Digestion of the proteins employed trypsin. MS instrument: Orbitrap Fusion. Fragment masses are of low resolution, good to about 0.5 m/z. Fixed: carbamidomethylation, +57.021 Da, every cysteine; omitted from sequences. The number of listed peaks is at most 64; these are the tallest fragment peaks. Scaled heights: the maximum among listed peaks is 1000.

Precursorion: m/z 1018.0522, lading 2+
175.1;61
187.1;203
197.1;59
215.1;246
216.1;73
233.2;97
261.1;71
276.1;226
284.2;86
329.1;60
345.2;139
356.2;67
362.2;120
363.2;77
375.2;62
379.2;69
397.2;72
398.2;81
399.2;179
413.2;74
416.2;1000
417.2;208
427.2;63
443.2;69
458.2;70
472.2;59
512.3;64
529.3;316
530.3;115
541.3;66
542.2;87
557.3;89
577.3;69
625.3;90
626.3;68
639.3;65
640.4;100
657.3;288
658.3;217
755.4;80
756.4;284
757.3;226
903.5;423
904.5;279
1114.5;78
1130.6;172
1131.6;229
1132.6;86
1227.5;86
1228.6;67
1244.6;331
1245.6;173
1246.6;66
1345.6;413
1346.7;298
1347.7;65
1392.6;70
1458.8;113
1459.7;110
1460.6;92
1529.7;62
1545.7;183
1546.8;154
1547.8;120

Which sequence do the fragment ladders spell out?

The precursor appears at m/z 1018.0522 with charge 2+; its neutral mass is 2034.090 Da.

In the y series, reading runs from the C-terminus and begins at water plus a proton (19.018):
y1 175.1: +156.1 = R
y? 416.2: +241.1 = tentatively K/Q + L/I, order unknown
y? 529.3: +113.1 = L/I
y? 657.3: +128.0 = K/Q
y? 756.4: +99.1 = V
y? 903.5: +147.1 = F
y? 1130.6: +227.1 = tentatively A + R, or K/Q + V, or L/I + N, order unknown
y? 1244.6: +114.0 = N
y? 1345.6: +101.0 = T
y? 1458.8: +113.2 = L/I
y? 1545.7: +86.9 = S
The gap from the last y ion to the whole peptide (MH+) is 489.4, which corresponds to a gap, not read here

Take a proton (1.007) as the start and read the b series from the N-terminus:
b2 215.1: +214.1 = tentatively D + V, or L/I + T, order unknown
b3 362.2: +147.1 = F
b5 577.3: +215.1 = tentatively K/Q + S, or N + T, order unknown
b? 1132.6: +555.3 = a gap, not read here

Between the cleavages of b 362.2 and y 1545.7, by the precursor mass: 128.2 = K/Q

The steps fix [214.1 Da]F(K/Q)SLTN[227.1 Da]FV(K/Q)L[241.1 Da]R, where a mass stands for residues that they leave open. L is written for L/I.

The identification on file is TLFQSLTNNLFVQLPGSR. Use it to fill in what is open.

Gap 214.1 -> TL (214.132)
Gap 227.1 -> NL (227.127)
Gap 241.1 -> PGS (241.106)
Peptide mass: 2034.090 Da (calculated).

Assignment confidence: confident
Assigned peaks: {"y1": 175.1, "a2": 187.1, "b2-H2O": 197.1, "b2": 215.1, "b3-NH3": 345.2, "b3": 362.2, "y4-H2O": 398.2, "y4-NH3": 399.2, "y4": 416.2, "y4 isotope": 417.2, "b4-H2O": 472.2, "y5-NH3": 512.3, "y5": 529.3, "y5 isotope": 530.3, "b5": 577.3, "y6-H2O": 639.3, "y6-NH3": 640.4, "y6": 657.3, "y7": 756.4, "y8": 903.5, "y8 isotope": 904.5, "b10-H2O": 1114.5, "y10": 1130.6, "b10": 1132.6, "y11-NH3": 1227.5, "y11-NH3 isotope": 1228.6, "y11": 1244.6, "y11 isotope": 1245.6, "y12": 1345.6, "y12 isotope": 1346.7, "y13": 1458.8, "y13 isotope": 1459.7, "y14": 1545.7, "y14 isotope": 1546.8}